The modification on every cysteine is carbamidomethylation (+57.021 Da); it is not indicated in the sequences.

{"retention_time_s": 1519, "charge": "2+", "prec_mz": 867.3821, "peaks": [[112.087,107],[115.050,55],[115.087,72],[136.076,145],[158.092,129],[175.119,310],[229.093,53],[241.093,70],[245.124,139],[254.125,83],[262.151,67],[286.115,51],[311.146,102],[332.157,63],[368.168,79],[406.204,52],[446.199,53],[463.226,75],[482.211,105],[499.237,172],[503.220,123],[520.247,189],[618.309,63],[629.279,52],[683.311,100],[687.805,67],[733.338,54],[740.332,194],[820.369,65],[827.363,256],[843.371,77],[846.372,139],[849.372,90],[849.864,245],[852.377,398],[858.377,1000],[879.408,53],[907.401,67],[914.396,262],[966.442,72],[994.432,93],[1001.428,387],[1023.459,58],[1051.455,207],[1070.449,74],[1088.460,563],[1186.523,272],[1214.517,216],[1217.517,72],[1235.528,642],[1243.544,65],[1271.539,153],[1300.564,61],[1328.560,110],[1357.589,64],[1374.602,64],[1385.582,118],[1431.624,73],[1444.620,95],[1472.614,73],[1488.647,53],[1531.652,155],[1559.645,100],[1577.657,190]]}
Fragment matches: 858.377 [p-H2O^2]; 1235.528 [y13]; 1088.460 [y12]; 1001.428 [y11]; 175.119 [y1]; 1186.523 [a14]; 914.396 [y10]; 827.363 [y9]; 1214.517 [b14]; 1051.455 [b13]; 740.332 [y8]; 520.247 [y6]; 499.237 [b7]; 1531.652 [a19]; 1271.539 [b15]; 136.076 [imm(Y)]; 245.124 [y2-NH3]; 158.092 [y1-NH3]; 503.220 [y6-NH3]; 1385.582 [b17]; 1328.560 [b16]; 112.087 [imm(R-NH3)]; 482.211 [b7-NH3]; 683.311 [y7]; 1559.645 [b19]; 1444.620 [a18]; 994.432 [b12]; 463.226 [y5]; 1070.449 [y12-H2O]; 1431.624 [y15-NH3]; 1472.614 [b18]; 1217.517 [y13-H2O]; 966.442 [a12]; 907.401 [b11]; 687.805 [y14-NH3^2]; 262.151 [y2]; 1243.544 [a15]; 820.369 [b10]; 1374.602 [y14-NH3]; 1357.589 [a17]; 332.157 [y3-NH3]; 1300.564 [a16]; 1023.459 [a13]; 115.050 [b2]; 733.338 [b9]; 229.093 [b4]; 1488.647 [y16-NH3]; 879.408 [a11]; 446.199 [y5-NH3]; 406.204 [y4]; 629.279 [b8-NH3]; 286.115 [b5]
Hits:
#1 GGGGGGRFSSSSGYGGGSSR, probability 0.99
Calculated mass: 1732.7513 Da
Matched intensity: 83%
Cleavages seen: 16 of 19
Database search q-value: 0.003
Source protein: Keratin, type I cytoskeletal 9 (KRT9, P35527)
Precursor neutral mass: 1732.750 Da
Order not fixed by the main ion series: G6-R7

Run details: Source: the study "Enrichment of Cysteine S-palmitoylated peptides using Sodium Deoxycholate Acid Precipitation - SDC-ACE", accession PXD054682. The study's record names Acyrthosiphon pisum and Mus musculus. Experimental condition: material: tissue membrane protein fraction (pooled TMT mix of six tissues); tmt channels: kidney, heart, brain, liver, brown adipose tissue, white adipose tissue (2 replicates each), tissue mixture; extract: SDC-ACE enriched de-palmitoylated peptides; method: TMTpro labelling, high pH RP fractionation, Orbitrap Exploris 480, HCD; fraction: high pH fraction 02. The proteins were cleaved with trypsin. Fragmentation was done with HCD.